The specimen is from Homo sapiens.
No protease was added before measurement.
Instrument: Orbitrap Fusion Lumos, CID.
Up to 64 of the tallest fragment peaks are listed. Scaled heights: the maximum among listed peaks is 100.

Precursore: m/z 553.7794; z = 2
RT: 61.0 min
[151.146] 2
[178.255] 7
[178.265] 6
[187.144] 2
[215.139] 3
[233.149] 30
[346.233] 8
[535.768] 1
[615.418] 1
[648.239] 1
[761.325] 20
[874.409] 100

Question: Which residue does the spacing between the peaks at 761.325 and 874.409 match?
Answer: Here the gap is 113.084, a match for leucine or isoleucine (L/I) with its residue mass of 113.084.

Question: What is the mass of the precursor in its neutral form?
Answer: Taking the proton mass 1.00728 off the m/z and then multiplying by 2 gives 1105.544 Da.

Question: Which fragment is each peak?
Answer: y2+ = 233.149, y3+ = 346.233, y5+ = 615.418, b5+ = 648.239, b6+ = 761.325, b7+ = 874.409, y2-H2O+ = 215.139

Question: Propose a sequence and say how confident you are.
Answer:
1. M[+15.9949]DDNRLLTL	0.99

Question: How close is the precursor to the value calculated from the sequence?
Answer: From the calculated m/z, 553.7792, an error of +0.4 ppm follows.